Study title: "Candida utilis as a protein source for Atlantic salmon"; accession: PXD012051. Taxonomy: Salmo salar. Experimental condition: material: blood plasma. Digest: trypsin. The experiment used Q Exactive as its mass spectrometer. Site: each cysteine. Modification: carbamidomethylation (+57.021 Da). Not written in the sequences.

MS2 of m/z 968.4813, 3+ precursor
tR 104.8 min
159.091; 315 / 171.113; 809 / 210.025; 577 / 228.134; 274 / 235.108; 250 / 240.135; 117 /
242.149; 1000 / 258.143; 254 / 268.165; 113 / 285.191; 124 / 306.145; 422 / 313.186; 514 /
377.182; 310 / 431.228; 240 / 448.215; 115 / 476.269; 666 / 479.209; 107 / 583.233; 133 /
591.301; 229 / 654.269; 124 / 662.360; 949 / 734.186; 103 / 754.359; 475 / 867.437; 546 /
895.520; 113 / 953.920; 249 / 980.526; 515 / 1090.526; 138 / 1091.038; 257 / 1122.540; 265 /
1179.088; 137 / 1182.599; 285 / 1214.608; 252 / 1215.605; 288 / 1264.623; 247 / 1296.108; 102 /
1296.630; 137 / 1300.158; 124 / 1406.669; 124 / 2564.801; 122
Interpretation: AVAAYALTLDDRDSM[Oxidation]QSVILYDSLEK (prob. 90%)
Modified residues: oxidation on M15; Elemental formula: C126H203N31O45S; Mass error: -1.7 ppm; Bonds covered: 10 of 25; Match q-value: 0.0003
Fragment annotation:
ion	m/z
b_2	171.113
internal AY	235.108
b_3	242.149
y_2-H2O	258.143
a_4	285.191
internal AAY	306.145
b_4	313.186
internal AAYA	377.182
y_4	476.269
internal LYDS	479.209
y_5	591.301
y_6	754.359
y_7	867.437
y_8	980.526
y_19++	1122.540
y_20++	1179.088
b_22++	1214.608
y_22++	1296.108